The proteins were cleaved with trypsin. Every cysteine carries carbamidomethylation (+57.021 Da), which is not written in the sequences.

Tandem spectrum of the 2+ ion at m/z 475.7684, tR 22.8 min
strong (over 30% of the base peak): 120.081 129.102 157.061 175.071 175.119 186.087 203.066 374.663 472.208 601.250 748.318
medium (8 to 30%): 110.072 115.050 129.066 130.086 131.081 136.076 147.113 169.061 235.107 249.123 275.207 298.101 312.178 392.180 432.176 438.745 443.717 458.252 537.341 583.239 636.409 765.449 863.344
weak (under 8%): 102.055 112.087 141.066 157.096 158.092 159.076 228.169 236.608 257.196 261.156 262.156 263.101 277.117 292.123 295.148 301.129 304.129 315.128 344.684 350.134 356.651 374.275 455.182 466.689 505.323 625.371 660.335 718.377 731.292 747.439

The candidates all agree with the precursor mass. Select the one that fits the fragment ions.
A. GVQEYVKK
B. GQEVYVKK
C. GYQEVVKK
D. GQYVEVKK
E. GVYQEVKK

B.

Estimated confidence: very high
Peak assignments: 129.102 -> y1-18 | 186.087 -> b2 | 765.449 -> y6 | 169.061 -> b2-17 | 136.076 -> imm(Y) | 147.113 -> y1 | 275.207 -> y2 | 537.341 -> y4 | 636.409 -> y5 | 130.086 -> y1-17 | 438.745 -> y7-17(2+) | 298.101 -> b3-17 | 392.180 -> EVY internal | 315.128 -> b3 | 158.092 -> a2 | 374.275 -> y3 | 257.196 -> y2-18 | 102.055 -> imm(E) | 747.439 -> y6-18
Probably co-isolated: SDFECHR (2+, m/z 475.69): 175.119 -> y1 | 203.066 -> b2 | 312.178 -> y2 | 350.134 -> b3 | 472.208 -> y3 | 601.250 -> y4 | 748.318 -> y5 | 863.344 -> y6